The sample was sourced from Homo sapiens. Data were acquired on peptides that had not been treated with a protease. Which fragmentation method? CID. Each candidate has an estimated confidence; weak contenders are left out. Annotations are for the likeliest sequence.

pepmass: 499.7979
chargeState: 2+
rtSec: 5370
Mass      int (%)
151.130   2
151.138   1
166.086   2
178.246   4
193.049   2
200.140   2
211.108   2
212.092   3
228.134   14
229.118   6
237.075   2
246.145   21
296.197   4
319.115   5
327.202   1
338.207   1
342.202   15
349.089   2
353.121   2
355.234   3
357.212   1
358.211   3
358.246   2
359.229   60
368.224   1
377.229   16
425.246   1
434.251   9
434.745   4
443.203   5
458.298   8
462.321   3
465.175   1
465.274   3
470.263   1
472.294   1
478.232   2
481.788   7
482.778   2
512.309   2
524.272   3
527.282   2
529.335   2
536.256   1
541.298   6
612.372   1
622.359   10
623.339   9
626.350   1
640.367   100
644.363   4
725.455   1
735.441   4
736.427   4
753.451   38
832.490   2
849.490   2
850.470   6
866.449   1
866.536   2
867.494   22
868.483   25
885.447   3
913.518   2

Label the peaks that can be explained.
246.145 (y2 +NL), 359.229 (y3 +L), 458.298 (y4 +V), 529.335 (y5 +A), 644.363 (y6 +D), 355.234 (b3 +QLI), 470.263 (b4 +D), 541.298 (b5 +A), 640.367 (b6 +V), 753.451 (b7 +L), 867.494 (b8 +N), 228.134 (y2-H2O), 229.118 (y2-NH3), 342.202 (y3-NH3), 512.309 (y5-NH3), 626.350 (y6-H2O), 338.207 (b3-NH3), 524.272 (b5-NH3), 622.359 (b6-H2O), 623.339 (b6-NH3), 735.441 (b7-H2O), 736.427 (b7-NH3), 849.490 (b8-H2O), 850.470 (b8-NH3), 612.372 (a6), 725.455 (a7), 327.202 (VLN internal)

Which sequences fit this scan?
QLIDAVLNL, 0.99

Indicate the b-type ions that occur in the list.
b3, b4, b5, b6, b7 and b8.

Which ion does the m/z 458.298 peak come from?
That's y4 at m/z 458.298, in other words the last 4 residues (VLNL), charge 1+.

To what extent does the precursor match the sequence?
+0.5 ppm, based on a calculated m/z of 499.7977.

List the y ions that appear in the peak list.
y2, y3, y4, y5 and y6.